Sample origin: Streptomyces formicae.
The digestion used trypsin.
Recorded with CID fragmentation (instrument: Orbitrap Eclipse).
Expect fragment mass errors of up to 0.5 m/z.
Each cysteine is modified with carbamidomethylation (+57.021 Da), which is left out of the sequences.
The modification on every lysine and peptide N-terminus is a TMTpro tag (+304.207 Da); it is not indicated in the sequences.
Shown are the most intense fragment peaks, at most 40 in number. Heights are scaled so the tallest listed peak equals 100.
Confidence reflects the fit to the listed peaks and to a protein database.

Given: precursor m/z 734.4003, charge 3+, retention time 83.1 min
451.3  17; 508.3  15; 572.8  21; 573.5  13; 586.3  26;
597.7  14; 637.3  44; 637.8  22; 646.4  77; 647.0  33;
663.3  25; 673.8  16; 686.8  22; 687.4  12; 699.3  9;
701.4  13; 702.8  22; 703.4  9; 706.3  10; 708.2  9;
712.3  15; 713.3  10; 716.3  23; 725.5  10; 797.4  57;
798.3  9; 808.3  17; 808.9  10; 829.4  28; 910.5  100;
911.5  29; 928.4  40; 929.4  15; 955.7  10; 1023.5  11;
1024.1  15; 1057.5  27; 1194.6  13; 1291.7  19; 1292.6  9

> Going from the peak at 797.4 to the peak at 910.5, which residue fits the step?
The step is 113.1; leucine or isoleucine (L/I) has residue mass 113.1 and matches it.

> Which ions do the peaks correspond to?
586.3 → y5+
701.4 → y6+
829.4 → y7+
928.4 → y8+
1057.5 → y9+
1194.6 → y10+
597.7 → y10++
1291.7 → y11+
646.4 → y11++
702.8 → y12++
797.4 → b4+
910.5 → b5+
572.8 → b7++
637.3 → b8++
686.8 → b9++
808.3 → b11++
798.3 → b4+ isotope
911.5 → b5+ isotope
929.4 → y8+ isotope
1292.6 → y11+ isotope

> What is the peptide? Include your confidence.
LYSEIPHEVQDALVQR
Estimated confidence: 0.99

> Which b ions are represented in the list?
b4, b5, b7, b8, b9 and b11.

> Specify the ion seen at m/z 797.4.
Ion b4+ is the peak at m/z 797.4: the first 4 residues (LYSE), charge 1+.